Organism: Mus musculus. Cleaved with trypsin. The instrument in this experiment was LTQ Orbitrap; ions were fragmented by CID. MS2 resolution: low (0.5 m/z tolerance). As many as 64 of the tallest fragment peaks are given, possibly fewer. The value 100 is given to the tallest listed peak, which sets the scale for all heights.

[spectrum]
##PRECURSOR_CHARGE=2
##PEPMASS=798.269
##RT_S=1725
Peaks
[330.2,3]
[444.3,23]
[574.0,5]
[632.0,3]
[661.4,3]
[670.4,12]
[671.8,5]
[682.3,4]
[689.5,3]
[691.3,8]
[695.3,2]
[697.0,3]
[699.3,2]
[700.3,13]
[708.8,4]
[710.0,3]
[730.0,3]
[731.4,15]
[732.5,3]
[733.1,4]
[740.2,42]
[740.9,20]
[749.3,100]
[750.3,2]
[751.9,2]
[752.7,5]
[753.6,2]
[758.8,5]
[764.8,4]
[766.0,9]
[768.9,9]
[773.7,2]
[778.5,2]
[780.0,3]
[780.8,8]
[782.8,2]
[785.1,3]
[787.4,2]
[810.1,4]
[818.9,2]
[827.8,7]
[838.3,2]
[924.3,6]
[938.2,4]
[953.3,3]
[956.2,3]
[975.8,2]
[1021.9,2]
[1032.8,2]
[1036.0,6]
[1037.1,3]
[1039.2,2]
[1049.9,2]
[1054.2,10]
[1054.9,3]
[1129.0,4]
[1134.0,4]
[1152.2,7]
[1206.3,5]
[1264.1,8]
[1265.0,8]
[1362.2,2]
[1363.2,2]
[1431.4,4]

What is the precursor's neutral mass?
In daltons, 1594.523, from (m/z − 1.00728) × 2.

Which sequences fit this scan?
GC[Carbamidomethyl]GDS[Phospho]DSS[Phospho]PEPLSK
Est. probability: 0.85
Lower-ranked matches: GC[Carbamidomethyl]GDS[Phospho]DS[Phospho]SPEPLSK (confidence 0.10)
The doubt is over which residue is modified.

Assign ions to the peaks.
330.2 [y_3-NH3]; 444.3 [y_4]; 574.0 [b_6-H3PO4]; 670.4 [y_6]; 740.9 [b_7-H2O]; 749.3 [precursor-H3PO4^2]; 924.3 [y_8]; 1054.2 [b_10-H3PO4]; 1152.2 [b_10]; 1206.3 [y_10]; 1264.1 [b_12-H3PO4]; 1265.0 [b_12-H3PO4+i]; 1362.2 [b_12]; 1363.2 [b_12+i]; 1431.4 [b_13-H2O]

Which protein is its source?
Synaptonemal complex protein 3 (Sycp3, P70281), residues 4 to 17.

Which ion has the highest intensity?
Peak at m/z 749.3, assigned precursor-H3PO4^2: the whole peptide after loss of phosphoric acid.

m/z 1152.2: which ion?
Peak m/z 1152.2 -> b_10: the first 10 residues (GCGDSDSSPE), charge 1+.

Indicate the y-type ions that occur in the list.
y4, y6, y8 and y10.